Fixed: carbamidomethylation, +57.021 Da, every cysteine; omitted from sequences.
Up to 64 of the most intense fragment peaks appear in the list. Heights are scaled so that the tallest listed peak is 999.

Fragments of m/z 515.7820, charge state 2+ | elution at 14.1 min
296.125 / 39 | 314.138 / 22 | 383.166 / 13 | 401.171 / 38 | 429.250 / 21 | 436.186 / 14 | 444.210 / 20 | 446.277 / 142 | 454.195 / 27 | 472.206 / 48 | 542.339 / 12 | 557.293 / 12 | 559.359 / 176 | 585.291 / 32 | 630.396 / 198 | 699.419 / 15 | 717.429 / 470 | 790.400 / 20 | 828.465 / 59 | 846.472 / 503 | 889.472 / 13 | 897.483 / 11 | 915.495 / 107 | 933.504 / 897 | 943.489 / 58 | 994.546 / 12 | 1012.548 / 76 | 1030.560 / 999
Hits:
  PSESALGTIR [99%]
Mods: none
Chemical formula: C43H75N13O16
Calculated mass: 1029.5455 Da
Precursor error: +3.9 ppm
Matched intensity: 94%
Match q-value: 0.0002
Species: Phytophthora nicotianae
Neutral mass: 1029.549 Da
Residues whose order the peaks leave open: G7-R10
Fragment annotation: 1030.560 p; 933.504 y9; 846.472 y8; 717.429 y7; 630.396 y6; 559.359 y5; 446.277 y4; 915.495 y9-18; 828.465 y8-18; 472.206 b5; 296.125 b3-18; 401.171 b4; 585.291 b6; 454.195 b5-18; 314.138 b3; 429.250 y4-17; 444.210 a5; 699.419 y7-18; 557.293 a6

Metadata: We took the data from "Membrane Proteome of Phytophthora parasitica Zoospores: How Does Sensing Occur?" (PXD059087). Sample organism: Phytophthora nicotianae. Experimental condition: material: zoospore flagella membrane fraction; time: zoospore stage; medium: V8 liquid medium, then 2% water agar for 7 days, zoospores released in water; extract: membrane-enriched (Mem-PER), SDS-PAGE gel band in-gel tryptic digest. The protease here was trypsin. The peptides were measured on timsTOF Pro.